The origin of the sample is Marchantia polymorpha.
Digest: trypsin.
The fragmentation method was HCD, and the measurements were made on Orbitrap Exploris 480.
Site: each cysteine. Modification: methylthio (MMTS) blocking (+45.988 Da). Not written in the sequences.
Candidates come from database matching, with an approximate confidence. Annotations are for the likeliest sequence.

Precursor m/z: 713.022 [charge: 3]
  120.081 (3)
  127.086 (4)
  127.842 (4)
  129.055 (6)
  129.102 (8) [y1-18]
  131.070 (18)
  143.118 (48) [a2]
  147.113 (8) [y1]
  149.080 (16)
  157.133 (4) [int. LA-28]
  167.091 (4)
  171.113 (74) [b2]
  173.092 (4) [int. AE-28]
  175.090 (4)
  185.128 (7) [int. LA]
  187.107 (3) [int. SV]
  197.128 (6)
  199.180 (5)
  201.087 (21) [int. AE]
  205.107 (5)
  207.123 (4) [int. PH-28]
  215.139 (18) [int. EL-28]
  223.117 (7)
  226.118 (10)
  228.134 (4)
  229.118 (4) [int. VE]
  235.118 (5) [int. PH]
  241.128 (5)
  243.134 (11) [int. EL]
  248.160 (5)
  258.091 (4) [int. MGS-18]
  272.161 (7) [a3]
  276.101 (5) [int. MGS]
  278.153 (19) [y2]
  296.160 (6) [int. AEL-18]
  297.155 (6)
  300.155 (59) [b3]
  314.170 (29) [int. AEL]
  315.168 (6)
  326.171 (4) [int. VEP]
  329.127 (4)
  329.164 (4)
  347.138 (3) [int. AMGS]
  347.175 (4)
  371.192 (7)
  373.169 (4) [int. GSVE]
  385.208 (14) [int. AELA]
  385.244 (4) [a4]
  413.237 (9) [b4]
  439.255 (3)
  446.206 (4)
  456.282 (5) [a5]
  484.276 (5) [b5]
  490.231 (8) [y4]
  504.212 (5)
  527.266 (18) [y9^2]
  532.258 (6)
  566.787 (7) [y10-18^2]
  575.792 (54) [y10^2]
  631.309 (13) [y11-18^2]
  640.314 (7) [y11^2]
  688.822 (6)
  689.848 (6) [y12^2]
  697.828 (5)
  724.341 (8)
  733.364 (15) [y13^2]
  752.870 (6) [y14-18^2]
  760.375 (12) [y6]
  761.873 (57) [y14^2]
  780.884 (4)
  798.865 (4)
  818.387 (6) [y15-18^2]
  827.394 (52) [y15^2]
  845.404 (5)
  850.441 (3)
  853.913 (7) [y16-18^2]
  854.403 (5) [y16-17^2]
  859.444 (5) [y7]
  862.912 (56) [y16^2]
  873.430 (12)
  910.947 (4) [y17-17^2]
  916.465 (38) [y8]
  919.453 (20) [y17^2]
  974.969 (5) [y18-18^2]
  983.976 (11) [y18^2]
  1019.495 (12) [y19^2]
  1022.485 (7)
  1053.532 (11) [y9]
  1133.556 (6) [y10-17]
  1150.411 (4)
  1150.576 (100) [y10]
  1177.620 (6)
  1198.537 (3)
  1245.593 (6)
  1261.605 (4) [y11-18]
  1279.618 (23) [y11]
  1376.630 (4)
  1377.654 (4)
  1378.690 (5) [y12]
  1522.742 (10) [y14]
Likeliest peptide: VAELAMGSVEPHGVNRPDMK, probability 0.99
Molecular formula: C90H149N27O29S2
Matched intensity: 81%
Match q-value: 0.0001
Precursor neutral mass: 2136.044 Da
Residues whose order the peaks leave open: N15-R16, P17-D18